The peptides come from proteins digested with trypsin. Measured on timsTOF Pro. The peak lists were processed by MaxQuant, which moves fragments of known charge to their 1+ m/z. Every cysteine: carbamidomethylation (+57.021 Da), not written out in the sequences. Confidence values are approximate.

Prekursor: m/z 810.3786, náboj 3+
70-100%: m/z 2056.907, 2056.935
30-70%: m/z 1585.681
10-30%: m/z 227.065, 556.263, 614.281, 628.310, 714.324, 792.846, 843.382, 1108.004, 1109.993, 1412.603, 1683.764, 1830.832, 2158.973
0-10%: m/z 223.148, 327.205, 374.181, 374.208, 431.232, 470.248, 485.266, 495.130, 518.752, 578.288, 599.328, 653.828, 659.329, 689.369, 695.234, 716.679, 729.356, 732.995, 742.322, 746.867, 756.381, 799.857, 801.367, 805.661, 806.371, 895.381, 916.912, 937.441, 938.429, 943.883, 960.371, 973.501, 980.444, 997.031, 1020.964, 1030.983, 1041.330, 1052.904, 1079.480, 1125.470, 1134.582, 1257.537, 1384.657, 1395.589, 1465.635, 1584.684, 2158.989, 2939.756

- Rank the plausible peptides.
  TLGTPEFVTATDCVHYFEWR, 99%

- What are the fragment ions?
  y6 (937.441), y7++ (518.752), y10 (1412.603), y11++ (742.322), y12 (1584.684), y12++ (792.846), y13 (1683.764), y14 (1830.832), y15++ (980.444), y16 (2056.935), y17++ (1079.480), y18++ (1108.004), y10-NH3 (1395.589), y11-H2O (1465.635), b15-H2O++ (806.371)

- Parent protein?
  Cation-independent mannose-6-phosphate receptor (Igf2r, Q07113), residues 132 to 151.